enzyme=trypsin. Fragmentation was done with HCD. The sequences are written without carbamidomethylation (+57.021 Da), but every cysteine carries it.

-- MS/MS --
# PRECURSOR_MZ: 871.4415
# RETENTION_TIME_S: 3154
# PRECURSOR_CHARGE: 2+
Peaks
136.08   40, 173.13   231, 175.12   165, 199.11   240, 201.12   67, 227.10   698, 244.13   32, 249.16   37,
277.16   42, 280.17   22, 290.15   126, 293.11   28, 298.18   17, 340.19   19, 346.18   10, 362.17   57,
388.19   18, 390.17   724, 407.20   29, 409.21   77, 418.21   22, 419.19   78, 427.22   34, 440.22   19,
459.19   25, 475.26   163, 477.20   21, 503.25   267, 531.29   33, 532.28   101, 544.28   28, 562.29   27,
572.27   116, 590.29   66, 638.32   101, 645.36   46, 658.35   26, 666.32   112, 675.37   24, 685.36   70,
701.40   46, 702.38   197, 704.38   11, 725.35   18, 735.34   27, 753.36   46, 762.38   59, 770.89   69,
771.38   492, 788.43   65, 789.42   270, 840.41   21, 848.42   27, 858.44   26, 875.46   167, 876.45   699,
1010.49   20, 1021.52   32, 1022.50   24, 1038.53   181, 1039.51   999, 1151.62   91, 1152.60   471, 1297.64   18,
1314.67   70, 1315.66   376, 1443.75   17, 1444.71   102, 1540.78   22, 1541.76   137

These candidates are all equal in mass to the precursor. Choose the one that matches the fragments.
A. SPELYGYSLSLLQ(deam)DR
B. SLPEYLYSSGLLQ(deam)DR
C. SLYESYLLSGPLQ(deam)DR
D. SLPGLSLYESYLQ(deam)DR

SLPEYLYSSGLLQ(deam)DR, listed as B. Counting the matched b and y ions gives 10 for A, 18 for B, 7 for C and 9 for D.

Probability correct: 99%
What each peak is: 136.08 -> imm(Y) | 173.13 -> a2 | 175.12 -> y1 | 199.11 -> PE-CO internal | 201.12 -> b2 | 227.10 -> PE internal | 249.16 -> YL-CO internal | 277.16 -> YL internal | 280.17 -> b3-H2O | 290.15 -> y2 | 293.11 -> EY internal | 298.18 -> b3 | 340.19 -> LPE internal | 390.17 -> PEY internal | 409.21 -> b4-H2O | 419.19 -> y3 | 427.22 -> b4 | 440.22 -> YLY internal | 503.25 -> LPEY internal | 532.28 -> y4 | 562.29 -> a5 | 572.27 -> b5-H2O | 590.29 -> b5 | 645.36 -> y5 | 666.32 -> PEYLY internal | 685.36 -> b6-H2O | 702.38 -> y6 | 753.36 -> PEYLYS internal | 762.38 -> y13-H2O²⁺ | 771.38 -> y13²⁺ | 789.42 -> y7 | 848.42 -> b7-H2O | 858.44 -> y8-H2O | 876.45 -> y8 | 1039.51 -> y9 | 1152.60 -> y10 | 1297.64 -> y11-H2O | 1315.66 -> y11 | 1444.71 -> y12 | 1541.76 -> y13